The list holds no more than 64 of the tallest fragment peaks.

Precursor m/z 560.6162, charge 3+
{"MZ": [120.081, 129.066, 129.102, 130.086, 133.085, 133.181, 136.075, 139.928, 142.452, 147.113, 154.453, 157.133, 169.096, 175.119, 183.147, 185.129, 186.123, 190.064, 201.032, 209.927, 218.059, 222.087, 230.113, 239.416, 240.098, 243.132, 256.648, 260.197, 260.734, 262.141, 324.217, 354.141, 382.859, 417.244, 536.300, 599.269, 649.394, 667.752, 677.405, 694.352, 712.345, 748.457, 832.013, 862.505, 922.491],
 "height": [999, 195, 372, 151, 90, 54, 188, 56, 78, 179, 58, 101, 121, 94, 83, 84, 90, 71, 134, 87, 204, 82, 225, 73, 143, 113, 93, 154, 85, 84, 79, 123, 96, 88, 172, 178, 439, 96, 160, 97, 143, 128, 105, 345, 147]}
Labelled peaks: 147.113 (y1) | 262.141 (y2) | 599.269 (y5) | 922.491 (y8) | 218.059 (b2) | 129.102 (y1-H2O) | 130.086 (y1-NH3) | 190.064 (a2) | 136.075 (immonium Y)
Peptide: GC[+57.0215]IAIENPILSSYDK - 45% or GC[+57.0215]IAIENPLLSSYDK - 45%
Precursor neutral mass: 1678.827 Da

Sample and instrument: Conditions of this sample: organism: Helicobacter pylori. Enzyme: trypsin.